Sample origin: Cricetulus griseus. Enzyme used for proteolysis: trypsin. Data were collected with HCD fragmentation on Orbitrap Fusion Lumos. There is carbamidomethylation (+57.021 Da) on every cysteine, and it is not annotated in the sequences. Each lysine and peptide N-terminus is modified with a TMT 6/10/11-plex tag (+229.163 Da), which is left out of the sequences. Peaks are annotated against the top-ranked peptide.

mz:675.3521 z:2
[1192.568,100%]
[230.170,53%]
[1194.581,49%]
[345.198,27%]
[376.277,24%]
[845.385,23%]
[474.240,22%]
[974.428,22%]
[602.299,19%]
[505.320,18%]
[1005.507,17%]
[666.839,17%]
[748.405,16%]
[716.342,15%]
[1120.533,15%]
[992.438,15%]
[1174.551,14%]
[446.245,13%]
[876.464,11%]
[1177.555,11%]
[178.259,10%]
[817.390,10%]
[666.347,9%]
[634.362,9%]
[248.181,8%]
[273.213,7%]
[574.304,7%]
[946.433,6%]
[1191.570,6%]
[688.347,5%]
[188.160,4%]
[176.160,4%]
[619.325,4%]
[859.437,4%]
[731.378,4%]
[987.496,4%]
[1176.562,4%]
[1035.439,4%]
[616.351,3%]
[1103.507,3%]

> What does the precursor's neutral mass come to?
Evaluating 2 × (m/z − 1.00728) gives 1348.690 Da.

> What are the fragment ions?
230.170: tag ion, 345.198: b1, 376.277: y1, 845.385: b5, 474.240: b2, 974.428: b6, 602.299: b3, 505.320: y2, 1005.507: y6, 666.839: p-NH3++, 748.405: y4, 716.342: b4, 446.245: a2, 876.464: y5, 817.390: a5, 666.347: p-H2O++, 634.362: y3, 574.304: a3, 946.433: a6, 688.347: a4, 859.437: y5-NH3, 731.378: y4-NH3, 987.496: y6-H2O, 616.351: y3-H2O

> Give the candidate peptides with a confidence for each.
DEQNEEK
ID confidence: confident, 99%

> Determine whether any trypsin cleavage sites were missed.
Missed sites: 0.

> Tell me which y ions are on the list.
y1, y2, y3, y4, y5 and y6.